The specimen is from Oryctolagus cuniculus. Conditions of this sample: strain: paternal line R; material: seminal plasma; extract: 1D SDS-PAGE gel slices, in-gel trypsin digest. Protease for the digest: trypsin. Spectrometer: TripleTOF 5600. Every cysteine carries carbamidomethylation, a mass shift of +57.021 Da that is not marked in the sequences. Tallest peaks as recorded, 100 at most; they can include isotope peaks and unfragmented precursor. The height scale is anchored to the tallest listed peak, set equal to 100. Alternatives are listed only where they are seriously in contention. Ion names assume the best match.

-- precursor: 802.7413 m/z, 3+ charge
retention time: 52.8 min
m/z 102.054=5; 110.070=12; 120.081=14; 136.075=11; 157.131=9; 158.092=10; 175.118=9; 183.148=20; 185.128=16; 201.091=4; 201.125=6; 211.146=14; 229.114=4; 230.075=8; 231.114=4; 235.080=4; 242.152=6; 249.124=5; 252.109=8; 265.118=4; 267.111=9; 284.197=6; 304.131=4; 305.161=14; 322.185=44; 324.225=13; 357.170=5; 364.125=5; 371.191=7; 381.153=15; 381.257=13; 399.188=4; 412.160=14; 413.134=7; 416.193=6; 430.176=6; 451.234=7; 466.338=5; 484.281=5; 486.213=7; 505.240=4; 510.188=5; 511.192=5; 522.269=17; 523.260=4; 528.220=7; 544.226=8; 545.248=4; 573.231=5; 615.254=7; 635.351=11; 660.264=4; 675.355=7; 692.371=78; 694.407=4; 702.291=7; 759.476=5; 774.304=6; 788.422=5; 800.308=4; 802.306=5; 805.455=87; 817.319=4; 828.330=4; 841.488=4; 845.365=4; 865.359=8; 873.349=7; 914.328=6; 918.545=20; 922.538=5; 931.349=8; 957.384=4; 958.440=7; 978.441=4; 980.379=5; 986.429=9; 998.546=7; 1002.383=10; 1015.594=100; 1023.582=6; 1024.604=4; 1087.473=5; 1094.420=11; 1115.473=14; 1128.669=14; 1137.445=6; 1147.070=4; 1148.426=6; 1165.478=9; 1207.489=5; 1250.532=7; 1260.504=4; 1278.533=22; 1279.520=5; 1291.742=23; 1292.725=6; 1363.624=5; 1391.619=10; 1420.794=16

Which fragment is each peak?
immonium E at 102.05; immonium H at 110.07; immonium F at 120.08; immonium Y at 136.08; a_2 at 157.13; y_1-NH3 at 158.09; y_1 at 175.12; int. LP-CO at 183.15; b_2 at 185.13; int. LP at 211.15; int. ND at 230.08; int. NH at 252.11; int. ILG at 284.20; y_2-NH3 at 305.16; y_2 at 322.19; int. LPI at 324.23; int. GLAE at 371.19; int. NHE at 381.15; y_3 at 451.23; y_4-NH3 at 505.24; y_4 at 522.27; int. FNHE at 528.22; y_5 at 635.35; y_6-NH3 at 675.36; y_6 at 692.37; y_7-NH3 at 788.42; y_7 at 805.46; y_8 at 918.55; a_9 at 958.44; b_9 at 986.43; y_9 at 1015.59; a_10 at 1087.47; b_10 at 1115.47; y_10 at 1128.67; y_20++ at 1147.07; b_11 at 1278.53; y_11 at 1291.74; a_12 at 1363.62; b_12 at 1391.62; y_12 at 1420.79

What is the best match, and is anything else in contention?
{"IANDSSFNHEYLPILGLAEFR": "99%"}

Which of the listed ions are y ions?
y1, y2, y3, y4, y5, y6, y7, y8, y9, y10, y11, y12 and y20.